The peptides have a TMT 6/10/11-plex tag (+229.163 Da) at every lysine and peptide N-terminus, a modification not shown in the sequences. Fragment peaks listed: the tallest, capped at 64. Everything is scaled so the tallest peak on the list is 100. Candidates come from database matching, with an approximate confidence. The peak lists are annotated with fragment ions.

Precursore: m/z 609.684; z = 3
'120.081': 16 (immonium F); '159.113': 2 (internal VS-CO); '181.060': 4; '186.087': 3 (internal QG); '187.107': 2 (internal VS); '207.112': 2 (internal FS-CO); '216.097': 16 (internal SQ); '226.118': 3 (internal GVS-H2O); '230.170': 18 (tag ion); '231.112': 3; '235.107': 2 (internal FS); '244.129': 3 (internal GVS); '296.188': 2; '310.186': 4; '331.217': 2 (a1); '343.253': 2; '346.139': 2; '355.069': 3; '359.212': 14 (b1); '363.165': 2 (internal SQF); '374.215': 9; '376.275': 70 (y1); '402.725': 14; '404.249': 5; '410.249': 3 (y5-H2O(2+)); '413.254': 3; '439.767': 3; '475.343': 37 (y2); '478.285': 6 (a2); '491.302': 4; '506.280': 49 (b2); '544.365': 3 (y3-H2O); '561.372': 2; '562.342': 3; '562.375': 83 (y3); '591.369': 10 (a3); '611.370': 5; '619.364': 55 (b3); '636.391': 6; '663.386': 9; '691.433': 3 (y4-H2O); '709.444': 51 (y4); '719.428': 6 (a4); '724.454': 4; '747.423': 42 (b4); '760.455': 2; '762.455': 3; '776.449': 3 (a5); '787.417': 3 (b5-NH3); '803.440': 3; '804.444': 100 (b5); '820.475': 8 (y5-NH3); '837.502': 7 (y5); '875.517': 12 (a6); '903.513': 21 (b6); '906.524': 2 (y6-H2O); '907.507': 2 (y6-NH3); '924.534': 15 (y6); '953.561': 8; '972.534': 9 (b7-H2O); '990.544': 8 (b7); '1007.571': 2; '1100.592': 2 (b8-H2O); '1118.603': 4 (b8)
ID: EFIQGVSQFSVK [0.99]
Modifications: only the fixed ones
Molecular formula: C79[13C]8H137N17[15N]2O23
Monoisotopic mass: 1826.0344 Da
Share of listed intensity explained: 87%
Bond coverage: 11 of 11
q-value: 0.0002
Taxon: Drosophila melanogaster
Order not shown by the fragments: none

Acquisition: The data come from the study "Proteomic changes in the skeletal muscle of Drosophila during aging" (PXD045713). Source organism: Drosophila melanogaster. Recorded for this sample: run type: fraction series; strain: w1118; material: thorax (skeletal muscle), male; mixed conditions: age 1 week and 8 weeks; fraction: 5. The digest was prepared with trypsin. For these measurements the instrument was Orbitrap Fusion and fragmentation was done by HCD.